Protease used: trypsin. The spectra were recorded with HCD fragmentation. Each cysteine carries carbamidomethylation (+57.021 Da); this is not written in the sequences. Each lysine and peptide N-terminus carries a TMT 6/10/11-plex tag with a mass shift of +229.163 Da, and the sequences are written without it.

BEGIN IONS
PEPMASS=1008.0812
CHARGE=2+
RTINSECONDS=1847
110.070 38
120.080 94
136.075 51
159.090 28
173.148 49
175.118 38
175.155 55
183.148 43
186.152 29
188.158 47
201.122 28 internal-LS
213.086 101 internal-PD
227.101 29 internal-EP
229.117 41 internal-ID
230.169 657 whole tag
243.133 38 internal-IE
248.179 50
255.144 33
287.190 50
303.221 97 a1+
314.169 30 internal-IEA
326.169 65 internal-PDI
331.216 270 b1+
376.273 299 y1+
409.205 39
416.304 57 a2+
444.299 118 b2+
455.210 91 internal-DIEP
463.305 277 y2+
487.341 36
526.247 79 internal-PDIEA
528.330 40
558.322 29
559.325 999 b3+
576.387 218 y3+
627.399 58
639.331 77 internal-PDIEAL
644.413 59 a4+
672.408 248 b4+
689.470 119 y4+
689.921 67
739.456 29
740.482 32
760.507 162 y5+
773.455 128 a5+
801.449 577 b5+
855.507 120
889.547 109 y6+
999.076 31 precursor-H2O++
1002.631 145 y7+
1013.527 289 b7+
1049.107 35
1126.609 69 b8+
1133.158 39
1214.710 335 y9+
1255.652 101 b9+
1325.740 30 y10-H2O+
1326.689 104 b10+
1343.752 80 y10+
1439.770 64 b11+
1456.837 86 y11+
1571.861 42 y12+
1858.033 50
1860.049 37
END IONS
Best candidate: TIDIEPDIEALLSK 0.99
Modifications: only the fixed ones; Calculated monoisotopic mass: 2014.1604 Da; Bond coverage: 12 of 13; Neutral mass: 2014.148 Da; Residues whose order the peaks leave open: P6-D7